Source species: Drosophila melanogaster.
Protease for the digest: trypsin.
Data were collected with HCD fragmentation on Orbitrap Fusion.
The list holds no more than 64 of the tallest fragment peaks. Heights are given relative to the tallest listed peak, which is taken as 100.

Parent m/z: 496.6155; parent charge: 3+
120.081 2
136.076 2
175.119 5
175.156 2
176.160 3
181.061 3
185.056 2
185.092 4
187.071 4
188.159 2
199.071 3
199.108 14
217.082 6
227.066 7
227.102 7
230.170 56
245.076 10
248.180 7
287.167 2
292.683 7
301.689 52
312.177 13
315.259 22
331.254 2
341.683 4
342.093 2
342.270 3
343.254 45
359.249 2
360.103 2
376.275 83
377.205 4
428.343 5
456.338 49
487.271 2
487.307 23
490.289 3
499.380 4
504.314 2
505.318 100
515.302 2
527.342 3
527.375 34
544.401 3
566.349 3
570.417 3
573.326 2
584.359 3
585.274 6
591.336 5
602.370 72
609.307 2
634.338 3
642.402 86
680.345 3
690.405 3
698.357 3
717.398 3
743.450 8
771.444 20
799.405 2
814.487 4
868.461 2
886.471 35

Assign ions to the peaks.
| m/z | ion |
|---|---|
| 187.07 | internal-AD |
| 199.11 | internal-PE-CO |
| 217.08 | internal-DE-CO |
| 227.07 | internal-DE-H2O |
| 227.10 | internal-PE |
| 230.17 | intact tag |
| 245.08 | internal-DE |
| 292.68 | y3-H2O++ |
| 301.69 | y3++ |
| 315.26 | a1 |
| 342.09 | internal-DED-H2O |
| 343.25 | b1 |
| 359.25 | y1-NH3 |
| 360.10 | internal-DED |
| 376.28 | y1 |
| 428.34 | a2 |
| 456.34 | b2 |
| 487.31 | y2-H2O |
| 499.38 | a3 |
| 505.32 | y2 |
| 527.38 | b3 |
| 584.36 | y3-H2O |
| 602.37 | y3 |
| 642.40 | b4 |
| 717.40 | y4 |
| 743.45 | a5 |
| 771.44 | b5 |
| 868.46 | b6-H2O |
| 886.47 | b6 |

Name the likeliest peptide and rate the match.
[TMT6plex]-ILADEDPEK[TMT6plex]
Posterior probability: 99%

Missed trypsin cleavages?
There are none.

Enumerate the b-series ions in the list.
b1, b2, b3, b4, b5 and b6.

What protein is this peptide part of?
PAT complex subunit CCDC47 (CG17593, Q8SZL8), residues 440 to 448 (shared; other genes: 1).

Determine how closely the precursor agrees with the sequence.
Calc. m/z 496.6168, error -2.5 ppm.